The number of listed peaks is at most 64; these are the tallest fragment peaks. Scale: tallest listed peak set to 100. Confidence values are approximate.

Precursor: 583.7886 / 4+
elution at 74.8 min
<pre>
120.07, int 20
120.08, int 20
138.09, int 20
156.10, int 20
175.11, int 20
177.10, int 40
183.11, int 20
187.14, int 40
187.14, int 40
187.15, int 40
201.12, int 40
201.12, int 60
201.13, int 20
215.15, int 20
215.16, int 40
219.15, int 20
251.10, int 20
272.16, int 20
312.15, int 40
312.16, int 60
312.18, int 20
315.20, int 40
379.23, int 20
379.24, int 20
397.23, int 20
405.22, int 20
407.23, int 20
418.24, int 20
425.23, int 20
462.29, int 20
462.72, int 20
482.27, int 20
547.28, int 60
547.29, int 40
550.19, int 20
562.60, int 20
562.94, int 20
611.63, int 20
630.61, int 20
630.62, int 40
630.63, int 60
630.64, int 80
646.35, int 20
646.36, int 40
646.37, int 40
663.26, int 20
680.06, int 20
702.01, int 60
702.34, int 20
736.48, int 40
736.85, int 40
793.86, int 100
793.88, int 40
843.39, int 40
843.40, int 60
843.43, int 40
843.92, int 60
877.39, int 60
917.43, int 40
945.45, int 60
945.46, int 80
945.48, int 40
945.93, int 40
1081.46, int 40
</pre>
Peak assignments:
418.24	y3 +KDR
547.28	y4 +E
646.35	y5 +V
462.72	y7(2+) +DY
793.86	y12(2+)
843.39	y13(2+) +V
562.60	y13(3+)
611.63	y14(3+) +F
945.45	y15(2+) +G
630.63	y15(3+)
702.01	y17(3+) +TL
312.16	b3-18
425.23	b4-18
482.27	b5-18
843.43	b8-18
201.12	a2
120.08	immonium F
Interpretation: EVTLGFVDLM[Dioxidation]RDDYVEKDR (0.85)
Modifications: dioxidation on M10
Precursor mass error: +8.6 ppm
Share of listed intensity explained: 31%
Bond coverage: 9 of 18
Protein: Ribulose bisphosphate carboxylase large chain (rbcL, P00877)
Position in protein: 340-358
Organism: Chlamydomonas reinhardtii
Stretches of unproven order: E1-V2, T3-L4, D8-D12, D13-Y14, K17-R19

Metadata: Taxonomy: Chlamydomonas reinhardtii. Proteins were cut into peptides with trypsin. Acquired on TripleTOF 5600.